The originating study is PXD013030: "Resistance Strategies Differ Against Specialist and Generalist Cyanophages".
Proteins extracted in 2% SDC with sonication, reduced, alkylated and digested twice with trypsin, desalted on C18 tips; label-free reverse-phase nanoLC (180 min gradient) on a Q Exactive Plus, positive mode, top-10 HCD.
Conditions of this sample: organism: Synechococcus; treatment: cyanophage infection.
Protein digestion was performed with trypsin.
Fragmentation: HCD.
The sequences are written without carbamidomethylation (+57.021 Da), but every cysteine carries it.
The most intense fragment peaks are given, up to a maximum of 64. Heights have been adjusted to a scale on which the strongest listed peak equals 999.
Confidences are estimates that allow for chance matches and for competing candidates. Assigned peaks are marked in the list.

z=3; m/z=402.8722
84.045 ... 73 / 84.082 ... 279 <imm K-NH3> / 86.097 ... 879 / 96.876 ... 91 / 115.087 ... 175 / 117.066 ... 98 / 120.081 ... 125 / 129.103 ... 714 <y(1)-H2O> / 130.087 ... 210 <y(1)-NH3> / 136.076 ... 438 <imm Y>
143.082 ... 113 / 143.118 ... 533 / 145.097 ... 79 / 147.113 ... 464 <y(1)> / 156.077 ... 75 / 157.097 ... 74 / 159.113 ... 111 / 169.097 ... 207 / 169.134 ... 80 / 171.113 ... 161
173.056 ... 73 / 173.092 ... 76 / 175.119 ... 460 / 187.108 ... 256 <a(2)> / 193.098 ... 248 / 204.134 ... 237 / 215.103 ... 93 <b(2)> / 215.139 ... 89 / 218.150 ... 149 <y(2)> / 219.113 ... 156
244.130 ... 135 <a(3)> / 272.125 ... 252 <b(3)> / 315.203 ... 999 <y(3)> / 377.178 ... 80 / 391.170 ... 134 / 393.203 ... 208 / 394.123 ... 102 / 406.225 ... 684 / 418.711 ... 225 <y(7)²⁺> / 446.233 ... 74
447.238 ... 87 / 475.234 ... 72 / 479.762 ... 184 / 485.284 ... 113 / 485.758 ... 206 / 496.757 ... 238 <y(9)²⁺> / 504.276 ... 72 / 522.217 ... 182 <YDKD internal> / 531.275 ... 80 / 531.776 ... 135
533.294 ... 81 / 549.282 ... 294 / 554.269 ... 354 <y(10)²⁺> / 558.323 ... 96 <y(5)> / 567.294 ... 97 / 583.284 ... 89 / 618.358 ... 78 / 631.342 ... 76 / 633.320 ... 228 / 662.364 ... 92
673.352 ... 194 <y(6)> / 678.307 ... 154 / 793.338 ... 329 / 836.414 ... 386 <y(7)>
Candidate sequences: {"VDGVYDKDPAK": "99%"}
Mods: none
Monoisotopic mass: 1205.5928 Da
Matched intensity: 42%
Bonds covered: 9 of 10
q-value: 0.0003
Observed mass: 1205.595 Da
Order not fixed by the main ion series: K7-D8